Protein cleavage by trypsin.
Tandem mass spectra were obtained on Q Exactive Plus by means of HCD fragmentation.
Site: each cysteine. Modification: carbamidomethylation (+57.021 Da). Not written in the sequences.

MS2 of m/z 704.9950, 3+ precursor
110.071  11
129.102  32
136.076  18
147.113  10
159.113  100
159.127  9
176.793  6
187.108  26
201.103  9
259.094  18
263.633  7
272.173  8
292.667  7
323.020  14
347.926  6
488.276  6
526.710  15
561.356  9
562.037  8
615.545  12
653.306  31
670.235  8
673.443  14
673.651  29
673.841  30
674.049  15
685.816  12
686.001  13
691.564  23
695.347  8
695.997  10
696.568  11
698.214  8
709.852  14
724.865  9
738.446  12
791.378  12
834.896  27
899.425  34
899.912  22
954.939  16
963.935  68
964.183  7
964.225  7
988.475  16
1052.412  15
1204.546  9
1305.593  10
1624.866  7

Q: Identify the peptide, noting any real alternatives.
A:
1. SVEESYITSEHCYQKPR [0.99]

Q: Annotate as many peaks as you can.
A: 110.071 is Imm-H; 136.076 is Imm-Y; 159.113 is a2; 187.108 is b2; 259.094 is int(EE); 272.173 is y2; 653.306 is y10^2+; 709.852 is y11^2+; 791.378 is y12^2+; 834.896 is y13^2+; 899.425 is y14^2+; 954.939 is y15-H2O^2+; 963.935 is y15^2+; 988.475 is y7; 1204.546 is y9; 1305.593 is y10